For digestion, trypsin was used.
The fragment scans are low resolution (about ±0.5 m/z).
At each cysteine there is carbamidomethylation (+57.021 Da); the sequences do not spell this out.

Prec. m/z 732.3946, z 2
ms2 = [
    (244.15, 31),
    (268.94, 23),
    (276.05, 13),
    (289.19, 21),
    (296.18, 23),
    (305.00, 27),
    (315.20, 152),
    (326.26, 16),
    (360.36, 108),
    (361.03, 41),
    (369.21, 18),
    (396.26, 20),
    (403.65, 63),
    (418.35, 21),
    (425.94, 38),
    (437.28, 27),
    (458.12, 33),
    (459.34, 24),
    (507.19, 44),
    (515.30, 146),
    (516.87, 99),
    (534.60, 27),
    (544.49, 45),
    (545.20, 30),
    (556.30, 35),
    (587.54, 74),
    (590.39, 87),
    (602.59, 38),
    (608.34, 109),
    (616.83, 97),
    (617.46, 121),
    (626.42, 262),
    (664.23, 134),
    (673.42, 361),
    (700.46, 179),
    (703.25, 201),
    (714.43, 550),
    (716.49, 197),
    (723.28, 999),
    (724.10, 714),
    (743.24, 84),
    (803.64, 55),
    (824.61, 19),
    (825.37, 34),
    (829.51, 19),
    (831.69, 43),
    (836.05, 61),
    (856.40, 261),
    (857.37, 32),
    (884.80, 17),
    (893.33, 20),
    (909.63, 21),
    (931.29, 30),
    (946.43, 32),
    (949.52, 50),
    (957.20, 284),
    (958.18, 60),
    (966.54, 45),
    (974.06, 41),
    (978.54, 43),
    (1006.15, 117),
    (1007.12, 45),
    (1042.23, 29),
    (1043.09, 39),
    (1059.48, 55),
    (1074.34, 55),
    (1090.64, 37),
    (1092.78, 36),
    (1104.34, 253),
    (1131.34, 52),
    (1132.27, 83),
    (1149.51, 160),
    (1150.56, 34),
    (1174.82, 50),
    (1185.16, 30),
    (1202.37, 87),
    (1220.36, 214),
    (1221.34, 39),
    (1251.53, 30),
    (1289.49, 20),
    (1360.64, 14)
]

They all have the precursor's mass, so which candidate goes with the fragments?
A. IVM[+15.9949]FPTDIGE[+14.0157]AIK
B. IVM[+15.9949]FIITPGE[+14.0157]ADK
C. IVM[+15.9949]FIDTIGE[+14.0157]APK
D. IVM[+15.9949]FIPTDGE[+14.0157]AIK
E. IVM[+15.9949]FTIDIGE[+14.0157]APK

IVM[+15.9949]FTIDIGE[+14.0157]APK, choice E. Matching b and y ions: 6 for A, 10 for B, 15 for C, 6 for D and 18 for E.

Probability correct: 90%
Assigned peaks: 244.15 -> y2, 315.20 -> y3, 458.12 -> y4, 515.30 -> y5, 743.24 -> y7, 856.40 -> y8, 957.20 -> y9, 1104.34 -> y10, 1251.53 -> y11, 626.42 -> y11++, 360.36 -> b3, 507.19 -> b4, 608.34 -> b5, 949.52 -> b8, 1149.51 -> b10, 1220.36 -> b11, 617.46 -> y11-H2O++, 590.39 -> b5-H2O, 703.25 -> b6-H2O, 931.29 -> b8-H2O, 1202.37 -> b11-H2O, 978.54 -> a9, 723.28 -> precursor-H2O++, 857.37 -> y8 iso1, 958.18 -> y9 iso1, 1150.56 -> b10 iso1, 1221.34 -> b11 iso1